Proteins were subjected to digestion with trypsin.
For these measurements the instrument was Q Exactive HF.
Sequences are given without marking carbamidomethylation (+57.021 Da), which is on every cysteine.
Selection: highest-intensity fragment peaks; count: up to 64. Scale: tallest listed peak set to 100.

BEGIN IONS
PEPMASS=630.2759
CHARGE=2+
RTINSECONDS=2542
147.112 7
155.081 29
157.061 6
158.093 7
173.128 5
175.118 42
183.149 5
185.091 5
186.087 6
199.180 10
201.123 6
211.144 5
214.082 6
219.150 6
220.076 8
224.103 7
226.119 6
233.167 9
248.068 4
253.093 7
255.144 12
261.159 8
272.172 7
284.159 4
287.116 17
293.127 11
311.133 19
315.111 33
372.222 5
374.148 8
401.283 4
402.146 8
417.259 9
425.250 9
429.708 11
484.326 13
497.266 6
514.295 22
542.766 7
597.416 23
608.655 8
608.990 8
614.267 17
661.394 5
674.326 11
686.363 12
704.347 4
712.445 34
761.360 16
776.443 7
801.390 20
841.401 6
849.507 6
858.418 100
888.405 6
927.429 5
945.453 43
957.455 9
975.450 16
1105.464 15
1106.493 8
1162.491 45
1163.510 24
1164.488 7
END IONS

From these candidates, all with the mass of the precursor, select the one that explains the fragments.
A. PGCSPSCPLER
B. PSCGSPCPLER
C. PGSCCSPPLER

(A)
Looking at matched b and y ions, we get 12 for A, 8 for B and 8 for C.

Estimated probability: 99%
Fragment annotation:
155.08  b2
158.09  y1-17
175.12  y1
183.15  int. PL-28
185.09  int. SP
211.14  int. PL
220.08  int. CS-28
248.07  int. CS
287.12  a3
315.11  b3
374.15  a4
402.15  b4
429.71  y7^2
497.27  y4-17
514.30  y4
674.33  y5
761.36  y6
858.42  y7
927.43  y8-18
945.45  y8
1105.46  y9
1162.49  y10